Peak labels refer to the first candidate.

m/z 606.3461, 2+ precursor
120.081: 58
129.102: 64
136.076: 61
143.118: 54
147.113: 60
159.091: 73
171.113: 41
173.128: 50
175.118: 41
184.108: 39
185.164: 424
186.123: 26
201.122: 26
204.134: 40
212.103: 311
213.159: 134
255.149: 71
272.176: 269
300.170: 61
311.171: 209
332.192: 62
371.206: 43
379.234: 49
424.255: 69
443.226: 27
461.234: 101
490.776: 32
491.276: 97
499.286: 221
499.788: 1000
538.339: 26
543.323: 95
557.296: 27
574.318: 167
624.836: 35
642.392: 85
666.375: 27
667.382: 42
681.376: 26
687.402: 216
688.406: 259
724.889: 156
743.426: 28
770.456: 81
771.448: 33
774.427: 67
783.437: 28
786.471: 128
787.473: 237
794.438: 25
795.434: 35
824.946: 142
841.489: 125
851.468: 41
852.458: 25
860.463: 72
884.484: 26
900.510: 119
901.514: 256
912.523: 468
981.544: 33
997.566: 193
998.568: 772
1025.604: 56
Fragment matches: Imm-W at 159.09; y1 at 175.12; a2 at 272.18; b2 at 300.17; b3 at 371.21; y5 at 543.32; y6 at 642.39; y7 at 770.46; y8 at 841.49; y9 at 912.52; y10 at 1025.60
Peptide: WIAAQVGPTLR
Chance of being right: 99%
PTMs: none
Calculated mass: 1210.6822 Da
Precursor mass error: -3.8 ppm
Matched intensity: 18%
Further peaks fit a co-eluting peptide: IVPNVLLEQGK [z=2] - y1 at 147.11; y2 at 204.13; b2 at 213.16; y3 at 332.19; b4 at 424.26; y4 at 461.23; y5 at 574.32; y6 at 687.40; y7 at 786.47; y8 at 900.51; y9 at 997.57

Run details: Proteins were cut into peptides with trypsin. Fragmentation was carried out by HCD, with LTQ Orbitrap Elite as the instrument.